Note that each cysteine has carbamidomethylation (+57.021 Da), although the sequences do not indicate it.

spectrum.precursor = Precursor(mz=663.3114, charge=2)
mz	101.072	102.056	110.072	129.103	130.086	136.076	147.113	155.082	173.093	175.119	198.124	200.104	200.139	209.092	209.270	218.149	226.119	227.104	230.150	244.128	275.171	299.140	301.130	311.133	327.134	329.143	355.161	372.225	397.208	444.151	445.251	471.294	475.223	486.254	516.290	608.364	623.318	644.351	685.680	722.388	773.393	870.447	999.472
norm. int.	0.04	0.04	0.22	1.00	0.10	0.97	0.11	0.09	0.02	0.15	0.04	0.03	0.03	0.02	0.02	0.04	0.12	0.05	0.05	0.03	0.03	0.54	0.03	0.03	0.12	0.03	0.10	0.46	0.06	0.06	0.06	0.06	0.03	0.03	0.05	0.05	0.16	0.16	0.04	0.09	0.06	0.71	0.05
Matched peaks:
175.119 y1
445.251 y4
516.290 y5
644.351 y6
773.393 y7
870.447 y8
999.472 y9
327.134 b2
299.140 a2
200.104 int(QA)
209.092 int(EP-H2O)
227.104 int(EP)
311.133 int(EQA-H2O)
329.143 int(EQA)
355.161 int(PEQ)
101.072 Imm-Q
102.056 Imm-E
136.076 Imm-Y
Sequences that fit:
#1 YYEPEQAAAQR (prob. 0.99)
PTMs: none
Calculated mass: 1324.6048 Da
Precursor error: +2.6 ppm
Intensity explained: 52%
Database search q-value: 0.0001
Neutral mass: 1324.608 Da
Order taken from the database: A8-Q10

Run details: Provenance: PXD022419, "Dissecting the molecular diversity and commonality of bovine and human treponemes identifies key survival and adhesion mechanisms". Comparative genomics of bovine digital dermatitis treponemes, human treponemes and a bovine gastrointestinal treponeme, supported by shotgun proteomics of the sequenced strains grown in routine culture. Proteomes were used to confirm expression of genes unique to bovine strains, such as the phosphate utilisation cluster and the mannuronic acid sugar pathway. Sample conditions: material: cell pellet. Cleaved with trypsin. Instrument | Q Exactive.